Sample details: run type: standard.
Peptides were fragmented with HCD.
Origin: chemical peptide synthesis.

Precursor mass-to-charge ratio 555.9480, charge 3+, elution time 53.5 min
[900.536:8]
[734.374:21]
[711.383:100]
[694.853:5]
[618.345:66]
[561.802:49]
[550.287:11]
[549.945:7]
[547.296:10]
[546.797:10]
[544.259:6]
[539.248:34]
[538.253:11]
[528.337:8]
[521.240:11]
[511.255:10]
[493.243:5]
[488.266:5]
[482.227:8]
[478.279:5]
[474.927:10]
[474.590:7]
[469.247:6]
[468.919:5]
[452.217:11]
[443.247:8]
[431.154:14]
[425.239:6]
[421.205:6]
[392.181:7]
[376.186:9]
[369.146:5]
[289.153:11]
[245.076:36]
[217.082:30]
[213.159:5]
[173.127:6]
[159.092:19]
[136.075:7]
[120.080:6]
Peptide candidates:
1. DEWIFADMELLRK (90%)
Mods: none
Share of listed intensity explained: 58%
Residues the ladder does not order: D1-E2, A6-K13
Marked peaks:
488.266: y8++
561.802: y9++
618.345: y10++
711.383: y11++
474.590: y11+++
245.076: b2
431.154: b3
217.082: a2
549.945: p-H2O+++
120.080: imm(F)
159.092: imm(W)
474.927: y11+++ isotope